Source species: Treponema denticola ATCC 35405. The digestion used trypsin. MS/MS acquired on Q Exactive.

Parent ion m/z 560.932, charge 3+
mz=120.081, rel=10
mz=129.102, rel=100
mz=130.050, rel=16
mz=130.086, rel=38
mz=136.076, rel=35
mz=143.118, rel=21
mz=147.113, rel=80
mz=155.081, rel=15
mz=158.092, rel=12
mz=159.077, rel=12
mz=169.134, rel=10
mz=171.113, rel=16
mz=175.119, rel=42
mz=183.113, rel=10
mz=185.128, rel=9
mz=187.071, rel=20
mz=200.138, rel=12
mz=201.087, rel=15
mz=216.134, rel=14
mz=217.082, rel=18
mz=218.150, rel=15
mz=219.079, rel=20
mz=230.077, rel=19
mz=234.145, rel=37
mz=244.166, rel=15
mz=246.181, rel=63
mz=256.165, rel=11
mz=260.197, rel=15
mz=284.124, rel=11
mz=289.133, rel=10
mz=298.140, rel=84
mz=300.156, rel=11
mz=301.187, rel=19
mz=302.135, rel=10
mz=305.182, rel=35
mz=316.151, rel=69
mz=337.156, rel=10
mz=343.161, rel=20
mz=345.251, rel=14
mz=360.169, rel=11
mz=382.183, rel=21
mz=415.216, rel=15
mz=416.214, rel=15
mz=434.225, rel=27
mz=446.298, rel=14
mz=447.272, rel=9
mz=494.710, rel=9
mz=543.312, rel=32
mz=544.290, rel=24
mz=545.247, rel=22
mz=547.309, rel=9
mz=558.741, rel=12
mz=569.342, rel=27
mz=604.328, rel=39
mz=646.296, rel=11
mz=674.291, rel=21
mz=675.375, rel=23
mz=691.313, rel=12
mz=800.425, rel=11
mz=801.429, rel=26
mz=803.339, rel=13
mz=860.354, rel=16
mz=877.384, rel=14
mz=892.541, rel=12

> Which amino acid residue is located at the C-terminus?
Lysine [K].

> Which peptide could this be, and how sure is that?
QNRYEEGEAGIEASK
Confidence in the match: confident, 99%

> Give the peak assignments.
129.102 (y1-H2O), 130.086 (y1-NH3), 136.076 (imm. Y), 147.113 (y1), 216.134 (y2-H2O), 234.145 (y2), 300.156 (internal GIE), 305.182 (y3), 337.156 (b5-H2O(2+)), 382.183 (b3-NH3), 416.214 (y4-H2O), 434.225 (y4), 494.710 (b8-H2O(2+)), 545.247 (b4-NH3), 547.309 (y5), 558.741 (b10-H2O(2+)), 604.328 (y6), 674.291 (b5-NH3), 691.313 (b5), 803.339 (b6-NH3), 860.354 (b7-NH3), 877.384 (b7)

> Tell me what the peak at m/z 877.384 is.
Assignment for m/z 877.384: b7, i.e. the first 7 residues (QNRYEEG), charge 1+.

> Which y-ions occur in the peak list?
y1, y2, y3, y4, y5 and y6.

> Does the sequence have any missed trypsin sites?
1; cleavage was missed after R3.